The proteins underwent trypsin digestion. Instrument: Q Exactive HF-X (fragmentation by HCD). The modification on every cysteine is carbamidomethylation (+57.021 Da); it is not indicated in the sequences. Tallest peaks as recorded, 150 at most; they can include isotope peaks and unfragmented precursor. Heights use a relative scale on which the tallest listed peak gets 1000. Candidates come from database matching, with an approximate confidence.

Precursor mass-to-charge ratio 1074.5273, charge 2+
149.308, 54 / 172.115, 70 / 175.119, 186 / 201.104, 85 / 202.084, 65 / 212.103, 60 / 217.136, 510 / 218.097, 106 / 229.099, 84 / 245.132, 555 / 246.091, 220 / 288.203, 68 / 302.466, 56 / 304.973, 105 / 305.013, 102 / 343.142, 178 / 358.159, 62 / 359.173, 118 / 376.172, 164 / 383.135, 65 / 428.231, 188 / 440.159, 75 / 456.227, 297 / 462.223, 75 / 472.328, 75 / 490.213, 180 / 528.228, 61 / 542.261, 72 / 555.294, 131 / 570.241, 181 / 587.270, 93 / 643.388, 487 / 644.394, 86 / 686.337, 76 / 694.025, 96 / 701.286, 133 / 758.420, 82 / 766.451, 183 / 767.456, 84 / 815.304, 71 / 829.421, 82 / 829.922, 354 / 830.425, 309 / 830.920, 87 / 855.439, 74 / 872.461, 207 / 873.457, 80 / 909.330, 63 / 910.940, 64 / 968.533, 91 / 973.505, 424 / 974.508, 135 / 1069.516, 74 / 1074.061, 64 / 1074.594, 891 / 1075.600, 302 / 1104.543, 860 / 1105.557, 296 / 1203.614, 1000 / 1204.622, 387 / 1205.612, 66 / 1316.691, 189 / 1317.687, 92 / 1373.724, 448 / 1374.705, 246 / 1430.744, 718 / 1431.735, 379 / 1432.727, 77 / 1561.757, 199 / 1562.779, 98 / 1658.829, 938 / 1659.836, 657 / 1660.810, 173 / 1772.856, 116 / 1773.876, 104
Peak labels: 175.12 y1 +R; 288.20 y2 +L; 472.33 y4 +AI; 643.39 y6 +GN; 758.42 y7 +D; 872.46 y8 +N; 973.51 y9 +T; 1104.54 y10 +M; 1203.61 y11 +V; 1316.69 y12 +I; 1373.72 y13 +G; 1430.74 y14 +G; 1561.76 y15 +M; 1658.83 y16 +P; 829.92 y16++; 1772.86 y17 +N; 245.13 b2 +ML; 376.17 b3 +M; 490.21 b4 +N; 587.27 b5 +P; 855.44 y8-NH3; 358.16 b3-H2O; 570.24 b5-NH3; 701.29 b6-NH3; 217.14 a2; 462.22 a4; 201.10 internal-PM-CO; 212.10 internal-NP; 218.10 internal-MN-CO; 229.10 internal-PM; 246.09 internal-MN; 343.14 internal-MNP; 359.17 internal-LMN; 456.23 internal-LMNP; 555.29 internal-PMGGIV; 644.39 y6 M+1; 830.43 y16++ M+1; 830.92 y16++ M+2; 873.46 y8 M+1; 974.51 y9 M+1; 1204.62 y11 M+1; 1317.69 y12 M+1; 1431.74 y14 M+1; 1432.73 y14 M+2; 1659.84 y16 M+1
Assignment: MLMNPMGGIVMTNDGNAILR
Probability: 0.99
Alternatives: none found
PTMs: none
Error: +1.9 ppm
Share of listed intensity explained: 75%
Backbone bonds with an ion: 16 of 19